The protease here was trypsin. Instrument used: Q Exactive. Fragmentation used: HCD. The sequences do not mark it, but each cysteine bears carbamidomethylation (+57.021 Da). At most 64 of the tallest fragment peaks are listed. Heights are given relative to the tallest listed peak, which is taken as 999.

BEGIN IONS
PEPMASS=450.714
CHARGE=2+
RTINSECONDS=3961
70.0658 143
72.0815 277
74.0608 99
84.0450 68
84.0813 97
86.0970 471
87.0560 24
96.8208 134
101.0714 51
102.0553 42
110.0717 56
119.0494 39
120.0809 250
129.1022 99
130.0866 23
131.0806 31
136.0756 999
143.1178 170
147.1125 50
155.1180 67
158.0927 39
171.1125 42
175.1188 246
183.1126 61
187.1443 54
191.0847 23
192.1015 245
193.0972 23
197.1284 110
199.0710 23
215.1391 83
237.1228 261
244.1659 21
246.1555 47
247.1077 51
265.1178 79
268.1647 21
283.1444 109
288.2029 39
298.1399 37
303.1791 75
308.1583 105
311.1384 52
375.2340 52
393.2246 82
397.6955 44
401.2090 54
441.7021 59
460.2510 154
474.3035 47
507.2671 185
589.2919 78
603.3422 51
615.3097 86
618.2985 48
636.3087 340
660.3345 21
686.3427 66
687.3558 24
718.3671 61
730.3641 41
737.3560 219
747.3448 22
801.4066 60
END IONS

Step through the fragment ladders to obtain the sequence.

A precursor at m/z 450.714 with charge 2+ means a neutral mass of 899.413 Da.

y ladder (C-terminus first), start = water + proton (19.018):
y1 175.1188: +156.1010 = R
y2 246.1555: +71.0367 = A
y3 393.2246: +147.0691 = F
y4 507.2671: +114.0425 = N
y5 636.3087: +129.0416 = E
y6 737.3560: +101.0473 = T
Difference between MH+ and the last y ion: 163.06 = Y

The peptide YTENFAR is the match, with a theoretical mass of 899.414 Da.

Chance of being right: 0.99
Interpreted peaks: {"175.12": "y1+ +R", "246.16": "y2+ +A", "393.22": "y3+ +F", "507.27": "y4+ +N", "636.31": "y5+ +E", "737.36": "y6+ +T", "265.12": "b2+ +YT", "158.09": "y1-NH3+", "618.30": "y5-H2O+", "247.11": "b2-H2O+", "237.12": "a2+", "74.06": "imm T", "84.05": "imm E-H2O", "87.06": "imm N", "102.06": "imm E", "120.08": "imm F", "136.08": "imm Y"}